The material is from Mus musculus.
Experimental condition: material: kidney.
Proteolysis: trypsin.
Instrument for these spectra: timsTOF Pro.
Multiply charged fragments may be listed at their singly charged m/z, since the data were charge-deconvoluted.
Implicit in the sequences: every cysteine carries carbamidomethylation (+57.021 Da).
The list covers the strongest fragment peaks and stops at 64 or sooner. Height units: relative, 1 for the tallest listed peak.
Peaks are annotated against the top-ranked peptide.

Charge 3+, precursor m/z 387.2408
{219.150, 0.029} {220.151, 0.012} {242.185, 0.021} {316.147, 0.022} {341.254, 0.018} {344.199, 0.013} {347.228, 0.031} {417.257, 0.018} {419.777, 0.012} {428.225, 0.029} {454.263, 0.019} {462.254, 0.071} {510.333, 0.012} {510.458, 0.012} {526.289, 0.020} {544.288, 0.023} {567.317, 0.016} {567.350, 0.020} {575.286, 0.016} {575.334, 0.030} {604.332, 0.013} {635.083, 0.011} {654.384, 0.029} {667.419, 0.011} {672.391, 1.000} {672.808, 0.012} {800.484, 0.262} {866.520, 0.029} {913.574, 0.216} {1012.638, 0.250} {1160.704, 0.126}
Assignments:
- 347.228: y2
- 462.254: y3
- 575.334: y4
- 672.391: y5
- 800.484: y6
- 913.574: y7
- 1012.638: y8
- 654.384: y5-H2O
- 219.150: a2
- 242.185: internal IK
- 316.147: internal DK(lac)
- 341.254: internal VIK
- 454.263: internal KPID
- 526.289: internal PIDK(lac)
ID: FVIKPIDK(lac)K
ID confidence: 75%
Not ruled out: something unlisted, probability 25%